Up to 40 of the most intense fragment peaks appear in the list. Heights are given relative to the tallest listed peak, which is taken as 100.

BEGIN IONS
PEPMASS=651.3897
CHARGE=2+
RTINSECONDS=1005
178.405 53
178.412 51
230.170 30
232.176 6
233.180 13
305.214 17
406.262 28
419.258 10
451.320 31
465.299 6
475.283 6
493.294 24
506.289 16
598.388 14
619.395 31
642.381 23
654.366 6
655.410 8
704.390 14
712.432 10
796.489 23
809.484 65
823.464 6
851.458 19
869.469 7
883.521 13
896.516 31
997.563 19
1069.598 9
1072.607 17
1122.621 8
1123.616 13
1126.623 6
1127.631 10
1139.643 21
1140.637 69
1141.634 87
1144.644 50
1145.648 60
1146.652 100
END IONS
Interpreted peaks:
451.320	y1
598.388	y2
655.410	y3
712.432	y4
809.484	y5
896.516	y6
406.262	b1
493.294	b2
704.390	b5
851.458	b6
475.283	b2-H2O
465.299	a2
823.464	a6
642.381	parent-H2O++
305.214	tag ion
ID: [TMTpro]-TSPGGFK[TMTpro]
Estimated probability: 99%
Modified residues: a TMTpro tag on the N-terminus and a TMTpro tag on K7
Calculated monoisotopic mass: 1300.7636 Da
Precursor mass error: +0.9 ppm
Cleavages seen: 6 of 6
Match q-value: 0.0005
Order not fixed by the main ion series: none

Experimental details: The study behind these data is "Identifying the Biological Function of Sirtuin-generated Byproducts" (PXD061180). In terms of species, the sample is from Homo sapiens. The sample: strain: HCT116; material: cell lysate; extract: soluble fraction after 48-58 °C heat gradient; multiplexed treatments: water control, O-acetyl-ADP-ribose, ADP-ribose, nicotinamide, NAD, AMP (1 mM each). Proteins were digested with trypsin. Mass spectrometer Orbitrap Fusion Lumos, fragmentation HCD.